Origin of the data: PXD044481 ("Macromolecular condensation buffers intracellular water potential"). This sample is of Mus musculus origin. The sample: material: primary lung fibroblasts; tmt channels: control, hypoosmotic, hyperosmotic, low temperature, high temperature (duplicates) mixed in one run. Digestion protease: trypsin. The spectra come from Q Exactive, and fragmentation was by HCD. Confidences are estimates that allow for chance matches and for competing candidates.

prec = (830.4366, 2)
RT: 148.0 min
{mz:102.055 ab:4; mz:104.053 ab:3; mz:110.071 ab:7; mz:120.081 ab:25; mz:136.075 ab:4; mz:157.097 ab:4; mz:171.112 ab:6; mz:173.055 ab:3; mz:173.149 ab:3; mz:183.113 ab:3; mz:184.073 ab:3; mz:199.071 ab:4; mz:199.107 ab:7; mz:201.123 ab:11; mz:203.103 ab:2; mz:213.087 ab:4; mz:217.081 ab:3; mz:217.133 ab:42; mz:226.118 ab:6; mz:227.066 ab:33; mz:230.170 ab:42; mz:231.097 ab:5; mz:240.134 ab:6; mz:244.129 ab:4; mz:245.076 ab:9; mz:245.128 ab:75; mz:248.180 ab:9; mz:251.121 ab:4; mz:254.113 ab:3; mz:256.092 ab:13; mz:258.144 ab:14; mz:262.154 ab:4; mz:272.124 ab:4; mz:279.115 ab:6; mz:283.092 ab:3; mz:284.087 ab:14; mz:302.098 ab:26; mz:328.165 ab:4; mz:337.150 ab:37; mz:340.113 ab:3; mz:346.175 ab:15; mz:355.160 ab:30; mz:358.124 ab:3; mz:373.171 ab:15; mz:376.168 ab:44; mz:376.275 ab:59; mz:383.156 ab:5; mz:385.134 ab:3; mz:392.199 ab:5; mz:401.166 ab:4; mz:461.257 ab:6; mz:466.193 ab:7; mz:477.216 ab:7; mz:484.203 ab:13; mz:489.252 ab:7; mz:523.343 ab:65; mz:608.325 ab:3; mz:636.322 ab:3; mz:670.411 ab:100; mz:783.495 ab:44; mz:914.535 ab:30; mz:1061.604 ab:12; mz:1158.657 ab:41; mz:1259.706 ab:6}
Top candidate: EDGVTPFMIFFK[+229.1629]
Assignment confidence: 0.99
Calculated mass: 1658.8581 Da | Matched intensity: 83% | Bonds covered: 10 of 11 | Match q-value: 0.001 | From protein: Translationally-controlled tumor protein (Tpt1, P63028) | Precursor neutral mass: 1658.859 Da | Order taken from the database: E1-D2
Peak labels: y3 670.411 | internal PF 245.128 | y2 523.343 | y1 376.275 | internal PFM 376.168 | y4 783.495 | intact tag 230.170 | internal PF-28 217.133 | y7 1158.657 | b2-18 227.066 | y5 914.535 | b3 302.098 | immonium F 120.081 | a4 373.171 | internal TPF 346.175 | internal GVT 258.144 | b3-18 284.087 | b5-18 484.203 | y6 1061.604 | internal VT 201.123 | b2 245.076 | internal TP 199.107 | internal TPFM 477.216 | internal PFMI 489.252 | internal FM 279.115 | internal TP-28 171.112 | y8 1259.706 | internal GVT-18 240.134 | internal FMI 392.199 | b4-18 383.156 | a1 102.055 | internal DGV 272.124 | internal TPF-18 328.165 | internal FM-28 251.121 | internal GV 157.097 | b4 401.166 | internal VT-18 183.113 | internal PFMIF 636.322 | a2 217.081 | immonium M 104.053 | internal DG 173.055